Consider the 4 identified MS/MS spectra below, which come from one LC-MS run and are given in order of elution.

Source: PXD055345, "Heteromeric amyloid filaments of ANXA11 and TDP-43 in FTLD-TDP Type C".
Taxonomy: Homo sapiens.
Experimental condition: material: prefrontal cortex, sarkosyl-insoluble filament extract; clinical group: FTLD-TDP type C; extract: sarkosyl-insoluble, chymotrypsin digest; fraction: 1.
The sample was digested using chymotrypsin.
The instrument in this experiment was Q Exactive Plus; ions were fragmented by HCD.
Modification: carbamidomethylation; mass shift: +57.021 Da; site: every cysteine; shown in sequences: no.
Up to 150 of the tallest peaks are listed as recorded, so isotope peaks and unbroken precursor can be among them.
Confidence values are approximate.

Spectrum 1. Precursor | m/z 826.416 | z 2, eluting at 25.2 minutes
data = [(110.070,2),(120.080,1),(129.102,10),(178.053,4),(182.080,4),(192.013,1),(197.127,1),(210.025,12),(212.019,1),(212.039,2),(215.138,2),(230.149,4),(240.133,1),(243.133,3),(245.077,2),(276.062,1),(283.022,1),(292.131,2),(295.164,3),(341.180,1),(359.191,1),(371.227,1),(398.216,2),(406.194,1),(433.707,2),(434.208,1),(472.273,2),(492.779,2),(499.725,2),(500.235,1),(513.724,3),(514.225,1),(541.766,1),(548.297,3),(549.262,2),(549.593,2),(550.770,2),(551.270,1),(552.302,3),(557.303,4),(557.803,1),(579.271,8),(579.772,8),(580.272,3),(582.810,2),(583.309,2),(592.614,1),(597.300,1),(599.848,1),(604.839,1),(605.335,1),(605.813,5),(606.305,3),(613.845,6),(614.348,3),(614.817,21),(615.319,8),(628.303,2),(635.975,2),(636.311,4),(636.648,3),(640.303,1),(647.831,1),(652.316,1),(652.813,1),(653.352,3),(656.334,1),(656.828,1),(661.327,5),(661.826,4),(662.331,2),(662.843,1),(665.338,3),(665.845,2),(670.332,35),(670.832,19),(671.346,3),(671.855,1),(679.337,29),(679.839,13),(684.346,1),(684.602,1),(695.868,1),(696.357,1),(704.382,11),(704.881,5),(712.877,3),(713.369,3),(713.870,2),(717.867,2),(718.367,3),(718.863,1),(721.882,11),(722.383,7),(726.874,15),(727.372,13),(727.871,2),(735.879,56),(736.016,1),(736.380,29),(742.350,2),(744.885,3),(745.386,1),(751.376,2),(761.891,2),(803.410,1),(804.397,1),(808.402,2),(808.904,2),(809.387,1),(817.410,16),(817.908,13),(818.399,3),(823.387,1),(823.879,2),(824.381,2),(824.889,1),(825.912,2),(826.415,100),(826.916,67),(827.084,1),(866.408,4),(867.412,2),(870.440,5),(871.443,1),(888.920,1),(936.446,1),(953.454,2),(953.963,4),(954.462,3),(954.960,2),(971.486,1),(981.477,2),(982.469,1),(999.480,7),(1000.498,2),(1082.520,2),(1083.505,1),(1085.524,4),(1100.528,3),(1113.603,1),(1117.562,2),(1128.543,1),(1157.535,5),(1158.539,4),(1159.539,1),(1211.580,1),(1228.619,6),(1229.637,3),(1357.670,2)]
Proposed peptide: EDLNRNKETKEIY
Certainty: secure, 99%
Other contenders: none close
Matched peaks: 182.080 = y1+, 215.138 = int. EI-CO, 230.149 = int. TK, 243.133 = int. EI, 245.077 = b2+, 295.164 = y2+, 341.180 = int. KET-H2O, 359.191 = int. KET, 371.227 = int. KEI, 406.194 = y3-H2O+, 472.273 = int. TKEI, 541.766 = b9-H2O++, 550.770 = b9++, 551.270 = b9++ iso1, 552.302 = y4+, 605.813 = b10-H2O++, 606.305 = b10-NH3++, 614.817 = b10++, 615.319 = b10++ iso1, 628.303 = b5+, 647.831 = y10++, 653.352 = y5+, 670.332 = b11-H2O++, 670.832 = b11-H2O++ iso1, 679.337 = b11++, 679.839 = b11++ iso1, 695.868 = y11-NH3++, 704.382 = y11++, 704.881 = y11++ iso1, 726.874 = b12-H2O++, 727.372 = b12-H2O++ iso1, 727.871 = b12-H2O++ iso2, 735.879 = b12++, 736.380 = b12++ iso1, 742.350 = b6+, 761.891 = y12++, 817.410 = parent-H2O++, 817.908 = parent-H2O++ iso1, 826.415 = parent++, 826.916 = parent++ iso1, 870.440 = b7+, 871.443 = b7+ iso1, 971.486 = a8+, 981.477 = b8-H2O+, 999.480 = b8+, 1082.520 = b9-H2O+, 1083.505 = b9-NH3+, 1100.528 = b9+, 1228.619 = b10+, 1357.670 = b11+

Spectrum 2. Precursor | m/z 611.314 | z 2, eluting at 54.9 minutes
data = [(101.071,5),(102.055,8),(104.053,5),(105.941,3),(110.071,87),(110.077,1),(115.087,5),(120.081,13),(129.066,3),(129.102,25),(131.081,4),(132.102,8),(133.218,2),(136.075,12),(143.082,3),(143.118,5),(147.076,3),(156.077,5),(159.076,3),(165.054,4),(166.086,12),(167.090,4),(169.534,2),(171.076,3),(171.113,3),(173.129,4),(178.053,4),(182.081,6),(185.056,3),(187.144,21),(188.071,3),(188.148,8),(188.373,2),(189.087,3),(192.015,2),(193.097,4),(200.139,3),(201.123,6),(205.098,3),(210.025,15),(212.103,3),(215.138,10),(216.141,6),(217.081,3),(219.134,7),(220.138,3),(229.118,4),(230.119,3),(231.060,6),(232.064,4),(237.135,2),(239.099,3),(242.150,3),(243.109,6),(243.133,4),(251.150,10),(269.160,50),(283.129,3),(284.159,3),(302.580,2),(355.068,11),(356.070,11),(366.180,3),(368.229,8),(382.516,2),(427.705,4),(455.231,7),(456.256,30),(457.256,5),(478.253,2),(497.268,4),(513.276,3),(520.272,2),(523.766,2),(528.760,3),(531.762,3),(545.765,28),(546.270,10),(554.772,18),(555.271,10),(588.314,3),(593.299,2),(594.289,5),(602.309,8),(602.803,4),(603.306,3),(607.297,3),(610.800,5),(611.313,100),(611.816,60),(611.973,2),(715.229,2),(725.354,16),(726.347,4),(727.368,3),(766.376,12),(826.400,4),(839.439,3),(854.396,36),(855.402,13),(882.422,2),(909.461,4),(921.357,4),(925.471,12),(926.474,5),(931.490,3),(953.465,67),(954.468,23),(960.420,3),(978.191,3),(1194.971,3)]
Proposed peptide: RLADGPDEVHL
Certainty: secure, 99%
Other contenders: none close
Matched peaks: 102.055 = imm. E, 110.071 = imm. H, 132.102 = y1+, 201.123 = int. EV-CO, 229.118 = int. EV, 237.135 = int. VH, 251.150 = y2-H2O+, 269.160 = y2+, 368.229 = y3+, 427.705 = b8++, 456.256 = b4+, 457.256 = b4+ iso1, 497.268 = y4+, 513.276 = b5+, 545.765 = b10++, 546.270 = b10++ iso1, 593.299 = b6-NH3+, 594.289 = y5-H2O+, 602.309 = parent-H2O++, 611.313 = parent++, 611.816 = parent++ iso1, 725.354 = b7+, 766.376 = y7+, 826.400 = a8+, 854.396 = b8+, 855.402 = b8+ iso1, 925.471 = a9+, 926.474 = a9+ iso1, 953.465 = b9+, 954.468 = b9+ iso1

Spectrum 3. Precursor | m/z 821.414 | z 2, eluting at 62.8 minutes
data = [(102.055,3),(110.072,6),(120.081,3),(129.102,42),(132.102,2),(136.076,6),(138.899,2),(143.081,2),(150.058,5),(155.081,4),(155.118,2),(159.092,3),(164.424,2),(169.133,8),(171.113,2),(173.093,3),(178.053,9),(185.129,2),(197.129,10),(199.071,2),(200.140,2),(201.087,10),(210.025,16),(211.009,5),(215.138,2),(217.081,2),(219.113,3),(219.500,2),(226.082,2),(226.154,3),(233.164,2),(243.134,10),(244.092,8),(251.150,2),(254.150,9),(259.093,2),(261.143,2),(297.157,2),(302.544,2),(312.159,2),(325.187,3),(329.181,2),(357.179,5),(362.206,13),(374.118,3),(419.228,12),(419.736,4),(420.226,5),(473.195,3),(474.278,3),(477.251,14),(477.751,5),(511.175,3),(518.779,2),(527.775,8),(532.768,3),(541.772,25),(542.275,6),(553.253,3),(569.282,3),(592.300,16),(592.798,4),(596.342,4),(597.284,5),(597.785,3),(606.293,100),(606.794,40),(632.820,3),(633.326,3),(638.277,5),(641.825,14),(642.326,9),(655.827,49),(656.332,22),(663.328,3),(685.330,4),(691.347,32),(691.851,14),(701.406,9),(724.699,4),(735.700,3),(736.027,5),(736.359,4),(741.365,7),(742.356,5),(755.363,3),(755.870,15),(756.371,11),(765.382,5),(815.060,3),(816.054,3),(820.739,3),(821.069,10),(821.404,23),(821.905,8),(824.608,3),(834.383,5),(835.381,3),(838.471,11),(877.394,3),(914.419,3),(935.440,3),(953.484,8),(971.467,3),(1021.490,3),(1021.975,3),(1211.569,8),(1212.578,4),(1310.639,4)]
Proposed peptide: AFVRQVHDEEVAEL
Certainty: secure, 99%
Other contenders: none close
Matched peaks: 102.055 = imm. E, 110.072 = imm. H, 120.081 = imm. F, 132.102 = y1+, 171.113 = int. VA, 173.093 = int. AE-CO, 201.087 = int. AE, 219.113 = b2+, 243.134 = y2-H2O+, 259.093 = int. EE, 261.143 = y2+, 374.118 = int. DEE, 419.736 = b7++, 474.278 = b4+, 477.251 = b8++, 477.751 = b8++ iso1, 511.175 = int. HDEE, 532.768 = b9-H2O++, 541.772 = b9++, 542.275 = b9++ iso1, 597.284 = b10-H2O++, 597.785 = b10-H2O++ iso1, 606.293 = b10++, 606.794 = b10++ iso1, 655.827 = b11++, 656.332 = b11++ iso1, 691.347 = b12++, 691.851 = b12++ iso1, 701.406 = b6+, 755.870 = b13++, 756.371 = b13++ iso1, 838.471 = b7+, 953.484 = b8+, 1211.569 = b10+, 1212.578 = b10+ iso1, 1310.639 = b11+

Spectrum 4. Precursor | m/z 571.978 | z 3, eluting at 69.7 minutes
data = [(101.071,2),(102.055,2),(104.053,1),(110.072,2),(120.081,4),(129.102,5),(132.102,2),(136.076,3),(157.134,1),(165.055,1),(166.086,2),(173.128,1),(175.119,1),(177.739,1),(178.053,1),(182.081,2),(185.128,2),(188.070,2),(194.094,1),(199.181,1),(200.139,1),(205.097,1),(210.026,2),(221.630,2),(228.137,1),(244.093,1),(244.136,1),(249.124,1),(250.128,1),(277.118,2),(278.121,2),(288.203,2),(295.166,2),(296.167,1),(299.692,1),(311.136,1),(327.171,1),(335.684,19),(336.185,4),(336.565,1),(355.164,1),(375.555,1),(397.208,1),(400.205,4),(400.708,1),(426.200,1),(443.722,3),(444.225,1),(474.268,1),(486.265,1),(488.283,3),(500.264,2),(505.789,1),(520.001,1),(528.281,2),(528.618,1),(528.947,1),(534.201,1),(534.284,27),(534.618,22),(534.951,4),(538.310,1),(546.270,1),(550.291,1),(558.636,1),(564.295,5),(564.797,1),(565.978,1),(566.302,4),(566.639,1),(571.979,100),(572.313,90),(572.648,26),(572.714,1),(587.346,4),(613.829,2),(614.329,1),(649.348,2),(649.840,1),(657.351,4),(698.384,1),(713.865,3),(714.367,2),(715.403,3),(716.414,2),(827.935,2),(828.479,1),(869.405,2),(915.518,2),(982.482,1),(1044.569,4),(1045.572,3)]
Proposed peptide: RRELDESLQVAERL
Certainty: secure, 99%
Other contenders: none close
Matched peaks: 101.071 = imm. Q, 102.055 = imm. E, 132.102 = y1+, 221.630 = b3++, 288.203 = y2+, 327.171 = b5-NH3++, 335.684 = b5++, 336.185 = b5++ iso1, 400.205 = b6++, 400.708 = b6++ iso1, 443.722 = b7++, 444.225 = b7++ iso1, 488.283 = y4+, 500.264 = b8++, 538.310 = b4-NH3+, 564.295 = b9++, 564.797 = b9++ iso1, 565.978 = parent-H2O+++, 566.302 = parent-NH3+++, 566.639 = parent-NH3+++ iso1, 571.979 = parent+++, 572.313 = parent+++ iso1, 572.648 = parent+++ iso2, 587.346 = y5+, 613.829 = b10++, 614.329 = b10++ iso1, 649.348 = b11++, 698.384 = y6-NH3+, 713.865 = b12++, 714.367 = b12++ iso1, 715.403 = y6+, 869.405 = b7-NH3+, 915.518 = y8+, 982.482 = b8-NH3+, 1044.569 = y9+, 1045.572 = y9+ iso1